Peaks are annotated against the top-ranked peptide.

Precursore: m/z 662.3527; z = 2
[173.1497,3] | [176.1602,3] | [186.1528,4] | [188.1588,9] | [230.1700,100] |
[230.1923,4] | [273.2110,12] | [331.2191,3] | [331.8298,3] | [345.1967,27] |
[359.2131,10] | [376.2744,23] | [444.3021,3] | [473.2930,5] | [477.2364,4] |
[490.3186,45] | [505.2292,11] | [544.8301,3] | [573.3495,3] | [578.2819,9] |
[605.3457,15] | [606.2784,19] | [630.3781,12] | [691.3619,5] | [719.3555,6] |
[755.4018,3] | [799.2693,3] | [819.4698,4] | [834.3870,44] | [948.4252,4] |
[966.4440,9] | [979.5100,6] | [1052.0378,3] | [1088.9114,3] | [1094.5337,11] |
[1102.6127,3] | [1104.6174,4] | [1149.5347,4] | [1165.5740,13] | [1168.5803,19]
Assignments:
  376.27 y1 +K(tmt)
  490.32 y2 +N
  605.35 y3 +D
  819.47 y5 +TL
  979.51 y6 +C(cam)
  345.20 b1 +(tmt)-D
  505.23 b2 +C(cam)
  606.28 b3 +T
  719.36 b4 +L
  834.39 b5 +D
  948.43 b6 +N
  473.29 y2-NH3
  477.24 a2
  578.28 a3
  691.36 a4
  230.17 intact tag
Matches:
  (tmt)-DC(cam)TLDNK(tmt), probability 98%
Elemental formula: C49[13C]8H96N12[15N]2O19S | Mass error: +0.2 ppm | Species: Homo sapiens | Stretches of unproven order: none

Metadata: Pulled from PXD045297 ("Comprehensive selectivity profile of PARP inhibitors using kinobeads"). Organism(s): Homo sapiens. Recorded for this sample: material: lysate mix of HEK293, K-562, HepG2 cells and placenta; method: kinobeads pull-down, TMT labelled. For digestion, trypsin was used.